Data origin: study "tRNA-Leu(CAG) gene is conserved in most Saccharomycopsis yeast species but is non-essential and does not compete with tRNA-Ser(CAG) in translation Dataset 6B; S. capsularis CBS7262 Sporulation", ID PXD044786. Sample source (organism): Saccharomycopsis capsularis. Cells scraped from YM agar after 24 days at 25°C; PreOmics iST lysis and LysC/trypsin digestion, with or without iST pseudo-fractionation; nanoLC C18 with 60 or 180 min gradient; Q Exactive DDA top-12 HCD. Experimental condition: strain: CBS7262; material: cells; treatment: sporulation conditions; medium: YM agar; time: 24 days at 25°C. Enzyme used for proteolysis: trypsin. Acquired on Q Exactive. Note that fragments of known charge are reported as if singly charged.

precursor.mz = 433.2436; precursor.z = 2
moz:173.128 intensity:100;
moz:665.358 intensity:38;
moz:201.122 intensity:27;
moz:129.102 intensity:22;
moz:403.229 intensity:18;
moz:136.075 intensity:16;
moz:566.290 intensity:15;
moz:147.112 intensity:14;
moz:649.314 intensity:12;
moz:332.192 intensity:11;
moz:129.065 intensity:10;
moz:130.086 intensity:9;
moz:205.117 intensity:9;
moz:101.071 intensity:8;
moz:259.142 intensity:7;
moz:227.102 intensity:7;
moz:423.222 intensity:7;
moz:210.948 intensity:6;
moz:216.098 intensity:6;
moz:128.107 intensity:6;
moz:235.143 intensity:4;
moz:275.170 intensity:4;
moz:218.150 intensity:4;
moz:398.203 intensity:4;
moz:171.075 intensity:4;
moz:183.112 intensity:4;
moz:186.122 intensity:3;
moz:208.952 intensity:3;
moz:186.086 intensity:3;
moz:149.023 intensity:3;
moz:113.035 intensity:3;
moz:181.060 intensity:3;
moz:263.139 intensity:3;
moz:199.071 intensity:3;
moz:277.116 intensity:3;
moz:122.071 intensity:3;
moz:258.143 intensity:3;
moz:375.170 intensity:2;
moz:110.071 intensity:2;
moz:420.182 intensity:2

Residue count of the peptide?
Length: 9 residues.

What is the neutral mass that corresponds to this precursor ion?
It comes to 864.473 Da, via (m/z − 1.00728) × 2.

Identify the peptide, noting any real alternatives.
TVVYAGGAK [99%]

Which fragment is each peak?
y(1): 147.112
y(2): 218.150
y(3): 275.170
y(4): 332.192
y(5): 403.229
y(6): 566.290
y(7): 665.358
b(2): 201.122
y(1)-H2O: 129.102
y(1)-NH3: 130.086
y(3)-NH3: 258.143
b(2)-H2O: 183.112
a(2): 173.128
int AG-CO: 101.071
int AG: 129.065
int AGG: 186.086
int VY-CO: 235.143
int VY: 263.139
imm. Y: 136.075

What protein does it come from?
1-(5-phosphoribosyl)-5-[(5-phosphoribosylamino)methylideneamino] imidazole-4-carboxamide isomerase (DASC09_023360, A0AAV5QK51, Saccharomycopsis crataegensis), residues 221 to 229.

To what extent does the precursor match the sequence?
The error is +2.5 ppm, given a calculated m/z of 433.2425.

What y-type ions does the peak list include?
y1, y2, y3, y4, y5, y6 and y7.